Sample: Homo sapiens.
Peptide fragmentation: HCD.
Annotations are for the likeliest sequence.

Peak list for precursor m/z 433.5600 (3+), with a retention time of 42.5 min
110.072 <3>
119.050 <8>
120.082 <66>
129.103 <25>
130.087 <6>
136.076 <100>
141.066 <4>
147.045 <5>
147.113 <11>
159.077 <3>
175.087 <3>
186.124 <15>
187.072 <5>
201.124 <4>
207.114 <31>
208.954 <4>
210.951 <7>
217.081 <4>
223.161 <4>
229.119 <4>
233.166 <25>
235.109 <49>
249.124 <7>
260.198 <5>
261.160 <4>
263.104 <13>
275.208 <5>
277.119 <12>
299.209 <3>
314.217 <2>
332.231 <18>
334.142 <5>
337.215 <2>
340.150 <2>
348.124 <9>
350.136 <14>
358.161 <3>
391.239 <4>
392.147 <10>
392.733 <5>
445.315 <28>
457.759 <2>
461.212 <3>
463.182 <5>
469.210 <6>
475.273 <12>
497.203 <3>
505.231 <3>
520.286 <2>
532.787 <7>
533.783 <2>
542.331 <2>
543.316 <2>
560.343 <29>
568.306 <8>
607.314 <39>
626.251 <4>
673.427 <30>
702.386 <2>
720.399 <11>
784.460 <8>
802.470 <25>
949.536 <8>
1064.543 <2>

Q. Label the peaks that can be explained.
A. 120.08 F immonium | 129.10 y1-18 | 130.09 y1-17 | 136.08 Y immonium | 147.11 y1 | 159.08 internal AN[Deamidated]-28 | 186.12 internal GK | 187.07 internal AN[Deamidated] | 201.12 internal LD-28 | 207.11 a2 | 223.16 y4^2+ | 229.12 internal LD | 235.11 b2 | 249.12 internal FE-28 | 263.10 internal N[Deamidated]F | 275.21 y2 | 277.12 internal FE | 299.21 internal LGK | 332.23 y3 | 334.14 internal AN[Deamidated]F | 337.22 y6^2+ | 340.15 internal ELD-18 | 350.14 b3 | 358.16 internal ELD | 392.15 internal N[Deamidated]FE | 392.73 y7-18^2+ | 445.32 y4 | 463.18 internal AN[Deamidated]FE | 469.21 a4 | 475.27 y8^2+ | 497.20 b4 | 505.23 internal N[Deamidated]FEL | 532.79 y9^2+ | 542.33 y5-18 | 543.32 y5-17 | 560.34 y5 | 568.31 y10^2+ | 626.25 b5 | 673.43 y6 | 784.46 y7-18 | 802.47 y7 | 949.54 y8

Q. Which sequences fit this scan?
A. YAN[Deamidated]FELDLGKK, confident, 99%